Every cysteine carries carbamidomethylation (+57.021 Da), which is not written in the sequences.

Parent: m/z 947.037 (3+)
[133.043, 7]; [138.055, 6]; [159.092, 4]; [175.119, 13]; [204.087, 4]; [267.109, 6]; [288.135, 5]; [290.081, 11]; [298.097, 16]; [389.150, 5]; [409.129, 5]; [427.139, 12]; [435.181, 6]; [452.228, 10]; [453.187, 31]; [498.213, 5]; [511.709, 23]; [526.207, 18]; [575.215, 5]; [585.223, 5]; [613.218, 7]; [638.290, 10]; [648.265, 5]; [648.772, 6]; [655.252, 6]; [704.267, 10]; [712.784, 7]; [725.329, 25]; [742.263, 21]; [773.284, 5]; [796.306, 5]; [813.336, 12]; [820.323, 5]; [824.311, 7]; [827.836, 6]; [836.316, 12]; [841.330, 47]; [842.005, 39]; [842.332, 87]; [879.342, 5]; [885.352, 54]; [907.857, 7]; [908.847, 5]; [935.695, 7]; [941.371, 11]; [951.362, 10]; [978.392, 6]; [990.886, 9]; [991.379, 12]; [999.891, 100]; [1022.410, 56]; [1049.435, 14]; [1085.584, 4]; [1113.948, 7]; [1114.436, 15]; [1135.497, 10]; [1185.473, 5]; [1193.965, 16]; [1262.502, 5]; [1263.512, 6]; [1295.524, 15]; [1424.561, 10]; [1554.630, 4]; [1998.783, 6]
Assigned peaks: y1 +R 175.119 | y3 +NY 452.228 | y5 +GE 638.290 | y6 +S 725.329 | y7 +C 885.352 | y8 +H 1022.410 | y8++ 511.709 | y9 +I 1135.497 | y10 +C 1295.524 | y10++ 648.265 | y11 +E 1424.561 | y11++ 712.784 | y13++ +TE 827.836 | y14++ +C 907.857 | y15++ +S 951.362 | y16 +P 1998.783 | y16++ 999.891 | y17++ +V 1049.435 | y18++ +E 1113.948 | y19++ +C 1193.965 | y19+++ 796.306 | y20++ +H 1262.502 | b3 +WEH 453.187 | b4 +C 613.218 | b5 +E 742.263 | b6 +V 841.330 | y11-NH3++ 704.267 | y16-H2O++ 990.886 | y16-NH3++ 991.379 | b3-H2O 435.181 | a2 288.135 | a4 585.223 | a6 813.336 | prec-NH3+++ 941.371 | int(EH) 267.109 | int(CE) 290.081 | int(HC) 298.097 | int(CEV) 389.150 | int(EHC-H2O) 409.129 | int(EHC) 427.139 | int(IHCS) 498.213 | int(HCEV) 526.207 | int(PSCTE) 575.215 | immonium C(cam) 133.043 | immonium W 159.092 | y10++ isotope 648.772
Candidate sequences:
1. WEHCEVPSCTEECIHCSGENYR - 0.99
Elemental formula: C115H167N35O42S4
Monoisotopic mass: 2838.0891 Da
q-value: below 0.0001
Protein's organism: Dicentrarchus labrax

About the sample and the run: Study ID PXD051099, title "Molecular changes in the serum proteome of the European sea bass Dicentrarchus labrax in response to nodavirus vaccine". Sample: Dicentrarchus labrax. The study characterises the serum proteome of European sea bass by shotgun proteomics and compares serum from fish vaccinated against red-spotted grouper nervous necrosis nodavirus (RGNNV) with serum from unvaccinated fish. Recorded for this sample: material: blood serum. The enzyme used for digestion was trypsin. MS instrument: Orbitrap Exploris 480.